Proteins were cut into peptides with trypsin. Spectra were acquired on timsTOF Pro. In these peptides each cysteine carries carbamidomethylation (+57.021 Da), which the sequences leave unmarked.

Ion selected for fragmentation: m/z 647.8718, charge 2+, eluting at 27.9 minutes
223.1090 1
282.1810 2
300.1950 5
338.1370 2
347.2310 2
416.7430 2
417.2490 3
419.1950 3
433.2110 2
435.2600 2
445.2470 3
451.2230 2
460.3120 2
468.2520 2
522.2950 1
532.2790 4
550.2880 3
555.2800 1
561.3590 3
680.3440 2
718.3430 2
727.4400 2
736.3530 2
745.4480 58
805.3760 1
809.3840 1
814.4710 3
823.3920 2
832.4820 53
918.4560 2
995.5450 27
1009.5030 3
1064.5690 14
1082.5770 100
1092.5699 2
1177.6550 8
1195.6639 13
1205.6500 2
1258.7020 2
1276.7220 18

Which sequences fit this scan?
VLSYSPSTLSLK - very strong, 99%

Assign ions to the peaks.
1082.58 -> y10, 745.45 -> y7, 832.48 -> y8, 995.55 -> y9, 1064.57 -> y10-H2O, 1195.66 -> y11, 1177.66 -> y11-H2O, 300.20 -> b3, 532.28 -> b5-H2O, 550.29 -> b5, 561.36 -> y5, 445.25 -> b4-H2O, 814.47 -> y8-H2O, 347.23 -> y3, 282.18 -> b3-H2O, 460.31 -> y4, 727.44 -> y7-H2O, 338.14 -> int. SYS, 451.22 -> int. LSYS, 416.74 -> y8++, 522.30 -> a5

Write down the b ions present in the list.
b3 and b5.